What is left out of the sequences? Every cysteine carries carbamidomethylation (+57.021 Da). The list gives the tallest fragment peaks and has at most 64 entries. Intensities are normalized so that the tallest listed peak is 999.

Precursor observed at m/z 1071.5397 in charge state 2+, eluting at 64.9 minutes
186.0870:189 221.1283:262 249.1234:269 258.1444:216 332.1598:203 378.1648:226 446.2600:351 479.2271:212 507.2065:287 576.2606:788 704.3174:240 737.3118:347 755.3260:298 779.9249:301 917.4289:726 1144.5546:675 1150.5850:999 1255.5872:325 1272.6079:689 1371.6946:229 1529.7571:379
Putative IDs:
1. ANISNLTGVQGAVNVQGEDQK - 0.90
PTMs: none
Formula: C88H148N28O34
Theoretical neutral mass: 2141.0713 Da
Intensity explained: 54%
Bond coverage: 8 of 20
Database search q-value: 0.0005
Protein match: fructose-bisphosphatase (KK1_030942, A0A151RXX4)
Taxon: Cajanus cajan
Order not fixed by the main ion series: A1-N2, I3-L6, T7-G8, G11-V13, N14-V15, G17-K21
Fragment ions:
ion	m/z
y5	576.2606
y8	917.4289
y12	1272.6079
y11	1144.5546
y15	1529.7571
y12-NH3	1255.5872
y6	704.3174
y13	1371.6946
y2-NH3	258.1444
b2	186.0870

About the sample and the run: Sample source (organism): Cajanus cajan. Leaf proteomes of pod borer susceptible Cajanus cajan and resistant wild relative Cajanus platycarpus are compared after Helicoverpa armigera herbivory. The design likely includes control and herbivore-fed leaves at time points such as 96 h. Leaf protein extraction, FASP digestion with trypsin, C18 stage-tip cleanup, LC-MS/MS on Q Exactive HF. The sample: material: leaf. Digestion of the proteins employed trypsin. The instrument was Q Exactive HF.